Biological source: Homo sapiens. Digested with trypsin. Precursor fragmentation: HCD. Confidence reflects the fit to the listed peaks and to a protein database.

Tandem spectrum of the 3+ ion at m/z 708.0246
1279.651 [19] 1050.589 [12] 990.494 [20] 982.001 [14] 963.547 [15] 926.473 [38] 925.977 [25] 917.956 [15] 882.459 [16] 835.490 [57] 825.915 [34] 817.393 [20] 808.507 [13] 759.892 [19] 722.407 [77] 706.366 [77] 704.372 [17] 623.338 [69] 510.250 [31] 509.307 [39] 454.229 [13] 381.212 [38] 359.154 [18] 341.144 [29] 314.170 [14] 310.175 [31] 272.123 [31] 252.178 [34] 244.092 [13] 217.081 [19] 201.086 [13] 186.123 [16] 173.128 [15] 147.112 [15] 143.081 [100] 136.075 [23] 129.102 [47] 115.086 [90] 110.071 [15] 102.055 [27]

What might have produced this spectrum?
- AAESIDQKNDSQLVIEAYK - secure, 99%

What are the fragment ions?
E immonium at 102.055, a2 at 115.086, y1-18 at 129.102, Y immonium at 136.075, b2 at 143.081, y1 at 147.112, int. AE at 201.086, int. ES at 217.081, int. DQ at 244.092, b3 at 272.123, y2 at 310.175, int. IEA at 314.170, b4-18 at 341.144, b4 at 359.154, y3 at 381.212, b5-18 at 454.229, y4 at 510.250, y5 at 623.338, y12^2 at 704.372, y6 at 722.407, y13-17^2 at 759.892, y14^2 at 825.915, y7 at 835.490, y15^2 at 882.459, y16^2 at 925.977, y16^2 13C at 926.473, y8 at 963.547, y17^2 at 990.494, y11 at 1279.651

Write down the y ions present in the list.
y1, y2, y3, y4, y5, y6, y7, y8, y11, y12, y14, y15, y16 and y17.

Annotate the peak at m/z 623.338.
The m/z 623.338 peak is y5, meaning the last 5 residues (IEAYK), charge 1+.

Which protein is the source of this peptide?
Formin-binding protein 1 (FNBP1, Q96RU3), residues 255 to 273.